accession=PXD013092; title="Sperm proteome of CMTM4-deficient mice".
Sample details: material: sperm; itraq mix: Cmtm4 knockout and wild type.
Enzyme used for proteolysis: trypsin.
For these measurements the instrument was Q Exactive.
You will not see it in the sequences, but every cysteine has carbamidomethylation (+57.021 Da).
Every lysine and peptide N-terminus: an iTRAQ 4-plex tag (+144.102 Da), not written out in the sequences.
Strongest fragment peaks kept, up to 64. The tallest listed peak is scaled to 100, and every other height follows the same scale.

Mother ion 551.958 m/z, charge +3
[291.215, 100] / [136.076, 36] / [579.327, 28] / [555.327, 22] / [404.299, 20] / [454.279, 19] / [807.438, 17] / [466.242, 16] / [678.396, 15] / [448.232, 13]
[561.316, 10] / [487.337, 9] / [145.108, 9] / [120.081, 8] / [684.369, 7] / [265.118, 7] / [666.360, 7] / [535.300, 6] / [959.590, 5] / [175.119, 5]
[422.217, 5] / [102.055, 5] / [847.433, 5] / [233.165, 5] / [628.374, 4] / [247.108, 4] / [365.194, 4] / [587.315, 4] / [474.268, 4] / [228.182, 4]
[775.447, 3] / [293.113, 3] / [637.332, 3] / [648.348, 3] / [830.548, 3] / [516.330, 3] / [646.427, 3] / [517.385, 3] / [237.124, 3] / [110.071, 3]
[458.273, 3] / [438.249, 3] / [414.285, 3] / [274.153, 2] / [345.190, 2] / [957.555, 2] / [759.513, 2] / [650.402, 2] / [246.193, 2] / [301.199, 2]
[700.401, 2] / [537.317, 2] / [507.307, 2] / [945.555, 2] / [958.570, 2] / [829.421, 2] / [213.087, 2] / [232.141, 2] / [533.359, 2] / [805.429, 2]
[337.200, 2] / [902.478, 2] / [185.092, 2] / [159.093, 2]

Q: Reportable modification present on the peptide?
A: None.

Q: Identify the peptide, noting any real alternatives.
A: GYTLVEYETYK
Certainty: firm

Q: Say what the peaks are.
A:
291.215,y1
136.076,immonium Y
579.327,b4
555.327,y3
454.279,y2
807.438,b6
466.242,b3
678.396,b5
448.232,b3-H2O
561.316,b4-H2O
145.108,whole tag
684.369,y4
265.118,internal-YT
666.360,y4-H2O
102.055,immonium E
847.433,y5
247.108,internal-YT-H2O
365.194,b2
293.113,internal-EY
237.124,internal-YT-CO
438.249,a3
650.402,a5
537.317,y3-H2O
829.421,y5-H2O
337.200,a2

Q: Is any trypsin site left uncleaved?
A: None were missed.

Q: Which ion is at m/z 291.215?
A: Peak at m/z 291.215, assigned y1: the last residue (K), charge 1+.

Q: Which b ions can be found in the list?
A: b2, b3, b4, b5 and b6.

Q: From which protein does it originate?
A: RNA-binding protein 8A (Rbm8a, Q9CWZ3), residues 115 to 125 (other genes whose proteins hold it: 1).